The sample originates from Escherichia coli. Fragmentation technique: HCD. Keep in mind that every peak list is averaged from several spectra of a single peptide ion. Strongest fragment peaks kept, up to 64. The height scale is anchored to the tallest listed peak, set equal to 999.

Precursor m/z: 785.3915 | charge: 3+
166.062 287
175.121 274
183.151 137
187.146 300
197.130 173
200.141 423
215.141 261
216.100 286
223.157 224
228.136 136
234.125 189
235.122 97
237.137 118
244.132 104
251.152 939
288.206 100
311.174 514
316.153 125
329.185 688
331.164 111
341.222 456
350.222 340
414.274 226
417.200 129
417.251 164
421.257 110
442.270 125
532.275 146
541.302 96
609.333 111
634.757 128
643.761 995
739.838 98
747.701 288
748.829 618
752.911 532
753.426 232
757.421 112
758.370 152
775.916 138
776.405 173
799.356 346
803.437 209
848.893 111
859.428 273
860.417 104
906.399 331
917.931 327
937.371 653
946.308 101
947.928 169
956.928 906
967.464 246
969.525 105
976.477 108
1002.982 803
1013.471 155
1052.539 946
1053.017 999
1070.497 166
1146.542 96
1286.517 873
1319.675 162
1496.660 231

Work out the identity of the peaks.
175.121 y1+ +R, 417.251 y3+ +LE, 532.275 y4+ +D, 331.164 y5++ +E, 758.370 y6+ +P, 859.428 y7+ +T, 917.931 y17++, 967.464 y18++ +V, 1002.982 y19++ +A, 1052.539 y20++ +V, 747.701 y21+++ +H, 251.152 b2+ +IH, 350.222 b3+ +V, 421.257 b4+ +A, 969.525 b9+, 223.157 a2+, 216.100 GTG internal, 316.153 VDT internal, 341.222 VAVA internal, 860.417 y7+ isotope

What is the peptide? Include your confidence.
IHVAVAQEVPGTGVDTPEDLER and a sodium ion in place of a proton (+21.982 Da), position not fixed by the fragments (firm)